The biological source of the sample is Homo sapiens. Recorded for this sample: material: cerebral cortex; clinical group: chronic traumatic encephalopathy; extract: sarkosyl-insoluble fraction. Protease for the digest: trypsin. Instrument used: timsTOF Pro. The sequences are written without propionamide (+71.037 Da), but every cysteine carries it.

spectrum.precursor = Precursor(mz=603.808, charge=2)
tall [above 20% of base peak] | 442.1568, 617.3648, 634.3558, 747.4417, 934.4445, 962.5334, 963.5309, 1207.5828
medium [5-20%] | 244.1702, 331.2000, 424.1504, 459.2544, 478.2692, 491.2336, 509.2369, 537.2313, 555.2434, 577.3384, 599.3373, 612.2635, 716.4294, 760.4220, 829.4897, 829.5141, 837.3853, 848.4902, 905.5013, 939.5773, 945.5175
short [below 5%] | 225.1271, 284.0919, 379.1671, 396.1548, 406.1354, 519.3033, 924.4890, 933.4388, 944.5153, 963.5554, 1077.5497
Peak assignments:
| m/z | ion |
|---|---|
| 244.1702 | y2 +PK |
| 331.2000 | y3 +S |
| 478.2692 | y4 +F |
| 577.3384 | y5 +V |
| 634.3558 | y6 +G |
| 747.4417 | y7 +L |
| 848.4902 | y8 +T |
| 905.5013 | y9 +G |
| 962.5334 | y10 +G |
| 1077.5497 | y11 +D |
| 944.5153 | y10-H2O |
| 945.5175 | y10-NH3 |
| 284.0919 | b3-H2O |
| 442.1568 | b5-H2O |
| 555.2434 | b6-H2O |
| 612.2635 | b7-H2O |
| 963.5309 | y10 13C |
Plausible peptides:
1. EDGGTLGVFSPK (99%)
Mods: none | Chemical formula: C53H83N13O19 | Calculated mass: 1205.5928 Da | Intensity explained: 59% | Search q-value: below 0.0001 | Observed mass: 1205.601 Da